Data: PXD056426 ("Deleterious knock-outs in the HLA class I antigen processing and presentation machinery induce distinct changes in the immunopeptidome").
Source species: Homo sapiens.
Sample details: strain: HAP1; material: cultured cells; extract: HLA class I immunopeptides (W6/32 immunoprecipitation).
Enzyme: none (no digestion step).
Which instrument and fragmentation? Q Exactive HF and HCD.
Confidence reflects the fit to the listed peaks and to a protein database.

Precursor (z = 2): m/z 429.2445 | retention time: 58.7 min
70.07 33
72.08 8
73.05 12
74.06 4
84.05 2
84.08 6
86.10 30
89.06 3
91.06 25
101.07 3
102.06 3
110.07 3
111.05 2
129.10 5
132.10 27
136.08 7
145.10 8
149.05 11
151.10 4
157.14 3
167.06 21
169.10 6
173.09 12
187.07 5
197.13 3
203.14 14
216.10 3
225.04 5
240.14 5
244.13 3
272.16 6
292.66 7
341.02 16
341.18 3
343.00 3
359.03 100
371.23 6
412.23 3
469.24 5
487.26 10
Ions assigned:
m/z 132.10: y1 +L
m/z 203.14: y2 +A
m/z 371.23: y4 +PA
m/z 173.09: b2 +TA
m/z 272.16: b3 +V
m/z 487.26: b5 +SQ
m/z 341.18: b4-H2O
m/z 469.24: b5-H2O
m/z 74.06: a1
m/z 145.10: a2
m/z 240.14: int PAA
m/z 412.23: int VSQP
m/z 70.07: Imm-P
m/z 72.08: Imm-V
m/z 84.05: Imm-Q-NH3
m/z 86.10: Imm-L/I
m/z 101.07: Imm-Q
Candidate: TAVSQPAAL
Reliability: 98%
Monoisotopic mass: 856.4654 Da
Share of listed intensity explained: 41%
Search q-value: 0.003
Protein match: Cell division cycle and apoptosis regulator protein 1 (CCAR1, Q8IX12)
Residues: 19-27
Organism: Homo sapiens
Measured neutral mass: 856.474 Da
Order not fixed by the main ion series: T1-A2, S4-Q5, P6-A7